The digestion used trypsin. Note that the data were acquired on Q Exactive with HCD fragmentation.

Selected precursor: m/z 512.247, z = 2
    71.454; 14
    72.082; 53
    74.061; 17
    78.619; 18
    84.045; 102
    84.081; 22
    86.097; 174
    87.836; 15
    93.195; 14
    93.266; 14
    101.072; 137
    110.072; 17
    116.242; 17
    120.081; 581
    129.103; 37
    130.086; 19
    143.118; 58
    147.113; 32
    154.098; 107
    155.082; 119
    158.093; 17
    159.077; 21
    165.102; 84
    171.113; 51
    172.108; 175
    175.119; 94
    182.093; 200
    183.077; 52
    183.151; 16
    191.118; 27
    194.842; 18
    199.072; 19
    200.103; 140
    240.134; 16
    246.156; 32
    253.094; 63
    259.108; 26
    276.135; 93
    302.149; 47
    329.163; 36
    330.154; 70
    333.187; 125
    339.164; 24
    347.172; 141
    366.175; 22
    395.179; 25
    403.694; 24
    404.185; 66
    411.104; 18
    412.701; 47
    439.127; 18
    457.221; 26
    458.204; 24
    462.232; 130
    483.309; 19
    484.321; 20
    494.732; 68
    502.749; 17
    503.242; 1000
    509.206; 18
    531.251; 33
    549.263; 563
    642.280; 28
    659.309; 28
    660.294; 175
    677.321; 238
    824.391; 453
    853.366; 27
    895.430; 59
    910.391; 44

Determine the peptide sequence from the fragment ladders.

The precursor ion at m/z 512.247 carries charge 2+, so its neutral mass is 1022.479 Da.

Take water plus a proton (19.018) as the start and read the y series from the C-terminus:
y1 175.119: +156.101 = R
y2 246.156: +71.037 = A
y3 333.187: +87.031 = S
y4 462.232: +129.045 = E
y5 549.263: +87.031 = S
y6 677.321: +128.058 = Q
y7 824.391: +147.070 = F
y8 895.430: +71.039 = A
End of the y ladder to MH+: 128.06 = Q

b series | from N-terminus | start H+ (1.007):
b2 200.103: +199.096 = a mass that would fit A + Q
b3 347.172: +147.069 = F

The matching sequence is QAFQSESAR, which has a calculated mass of 1022.478 Da.

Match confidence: 99%
Identified fragments:
m/z 84.05: immonium E-18
m/z 101.07: a1
m/z 120.08: immonium F
m/z 158.09: y1-17
m/z 159.08: SA internal
m/z 172.11: a2
m/z 175.12: y1
m/z 182.09: b2-18
m/z 183.08: b2-17
m/z 200.10: b2
m/z 246.16: y2
m/z 276.14: FQ internal
m/z 329.16: b3-18
m/z 333.19: y3
m/z 339.16: y6^2+
m/z 347.17: b3
m/z 403.69: y7-18^2+
m/z 404.19: y7-17^2+
m/z 412.70: y7^2+
m/z 457.22: b4-18
m/z 458.20: b4-17
m/z 462.23: y4
m/z 503.24: prec-18^2+
m/z 531.25: y5-18
m/z 549.26: y5
m/z 659.31: y6-18
m/z 660.29: y6-17
m/z 677.32: y6
m/z 824.39: y7
m/z 895.43: y8